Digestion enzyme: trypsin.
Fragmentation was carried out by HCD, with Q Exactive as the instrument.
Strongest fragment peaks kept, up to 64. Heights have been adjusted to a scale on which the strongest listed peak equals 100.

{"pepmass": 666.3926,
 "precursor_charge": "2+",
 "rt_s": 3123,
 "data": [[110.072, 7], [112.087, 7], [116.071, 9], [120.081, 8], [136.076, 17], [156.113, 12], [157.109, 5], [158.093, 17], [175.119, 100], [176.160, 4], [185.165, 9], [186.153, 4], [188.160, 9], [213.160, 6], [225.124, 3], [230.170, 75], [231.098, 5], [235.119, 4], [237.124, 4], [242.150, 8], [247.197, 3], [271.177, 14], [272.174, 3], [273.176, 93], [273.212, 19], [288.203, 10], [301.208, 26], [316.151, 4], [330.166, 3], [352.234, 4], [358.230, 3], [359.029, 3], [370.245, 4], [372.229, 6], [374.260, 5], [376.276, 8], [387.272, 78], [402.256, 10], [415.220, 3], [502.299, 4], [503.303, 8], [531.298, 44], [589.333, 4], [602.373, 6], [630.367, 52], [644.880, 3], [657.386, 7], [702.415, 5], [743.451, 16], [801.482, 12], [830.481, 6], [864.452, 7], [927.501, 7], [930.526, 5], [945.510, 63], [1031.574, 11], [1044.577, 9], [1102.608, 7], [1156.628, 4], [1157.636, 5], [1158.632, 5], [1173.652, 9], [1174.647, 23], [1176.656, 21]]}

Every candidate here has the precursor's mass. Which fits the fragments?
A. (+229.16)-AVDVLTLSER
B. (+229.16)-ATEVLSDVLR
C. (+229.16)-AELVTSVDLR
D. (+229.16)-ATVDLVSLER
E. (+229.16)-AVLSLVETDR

Chosen: B ((+229.16)-ATEVLSDVLR). The number of matched b and y ions is 3 for A, 17 for B, 9 for C, 5 for D and 3 for E.

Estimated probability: 99%
Peaks accounted for: 112.087 = R-NH3 immonium, 157.109 = y1-H2O+, 158.093 = y1-NH3+, 175.119 = y1+, 185.165 = int. VL-CO, 213.160 = int. VL, 230.170 = intact tag, 231.098 = int. TE, 271.177 = y2-NH3+, 273.212 = a1+, 288.203 = y2+, 301.208 = b1+, 316.151 = int. LSD, 330.166 = int. TEV, 370.245 = y3-NH3+, 374.260 = a2+, 387.272 = y3+, 402.256 = b2+, 415.220 = int. VLSD, 502.299 = y4+, 503.303 = a3+, 531.298 = b3+, 589.333 = y5+, 602.373 = a4+, 630.367 = b4+, 657.386 = prec-H2O++, 702.415 = y6+, 743.451 = b5+, 801.482 = y7+, 830.481 = b6+, 927.501 = b7-H2O+, 930.526 = y8+, 945.510 = b7+, 1031.574 = y9+, 1044.577 = b8+